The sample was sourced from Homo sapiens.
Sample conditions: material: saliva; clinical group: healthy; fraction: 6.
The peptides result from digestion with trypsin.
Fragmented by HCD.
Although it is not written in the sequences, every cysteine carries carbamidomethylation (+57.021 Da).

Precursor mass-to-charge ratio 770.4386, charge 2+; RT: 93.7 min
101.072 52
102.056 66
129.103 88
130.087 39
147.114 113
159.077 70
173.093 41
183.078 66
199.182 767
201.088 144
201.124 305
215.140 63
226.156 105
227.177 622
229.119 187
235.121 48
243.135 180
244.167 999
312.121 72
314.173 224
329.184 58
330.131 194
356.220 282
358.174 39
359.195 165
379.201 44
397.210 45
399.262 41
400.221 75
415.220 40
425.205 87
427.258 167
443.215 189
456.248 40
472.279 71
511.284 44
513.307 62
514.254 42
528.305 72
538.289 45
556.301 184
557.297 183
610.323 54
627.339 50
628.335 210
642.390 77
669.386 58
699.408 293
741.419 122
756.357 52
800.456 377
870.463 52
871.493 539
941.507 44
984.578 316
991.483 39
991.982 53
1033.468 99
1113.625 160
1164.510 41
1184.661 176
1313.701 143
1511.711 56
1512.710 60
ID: LLEAQ[+0.9840]IATGGIIDPK
Chance of being right: 99%
Formula: C69H118N16O23
Calculated mass: 1538.8556 Da
Error: +4.6 ppm
Share of listed intensity explained: 77%
From protein: Desmoplakin (DSP, P15924)
Species: Homo sapiens
Neutral mass: 1538.863 Da
Order not shown by the fragments: G10-I11
Peaks accounted for:
101.072 52 ?
102.056 66 imm(E)
129.103 88 y1-H2O
130.087 39 y1-NH3
147.114 113 y1
159.077 70 int(TG)
173.093 41 int(AT)
183.078 66 int(EA-H2O)
199.182 767 a2
201.088 144 int(EA)
201.124 305 ?
215.140 63 int(LE-CO)
226.156 105 y2-H2O
227.177 622 b2
229.119 187 ?
235.121 48 ?
243.135 180 int(LE)
244.167 999 y2
312.121 72 int(EAQ[+0.9840]-H2O)
314.173 224 int(LEA)
329.184 58 int(TGGI)
330.131 194 int(EAQ[+0.9840])
356.220 282 b3
358.174 39 ?
359.195 165 y3
379.201 44 ?
397.210 45 ?
399.262 41 a4
400.221 75 ?
415.220 40 int(Q[+0.9840]IAT)
425.205 87 ?
427.258 167 b4
443.215 189 int(LEAQ[+0.9840])
456.248 40 ?
472.279 71 y4
511.284 44 ?
513.307 62 ?
514.254 42 ?
528.305 72 a5
538.289 45 b5-H2O
556.301 184 b5
557.297 183 ?
610.323 54 ?
627.339 50 ?
628.335 210 ?
642.390 77 y6
669.386 58 b6
699.408 293 y7
741.419 122 ?
756.357 52 ?
800.456 377 y8
870.463 52 ?
871.493 539 y9
941.507 44 ?
984.578 316 y10
991.483 39 ?
991.982 53 ?
1033.468 99 ?
1113.625 160 y11
1164.510 41 ?
1184.661 176 y12
1313.701 143 y13
1511.711 56 ?
1512.710 60 ?
Looks chimeric with: DLVTQQLPHLMPSNCGLEEK (3+), giving 229.119 b2 | 557.297 b5 | 1033.468 y9 | 1164.510 y10 | 1511.711 y13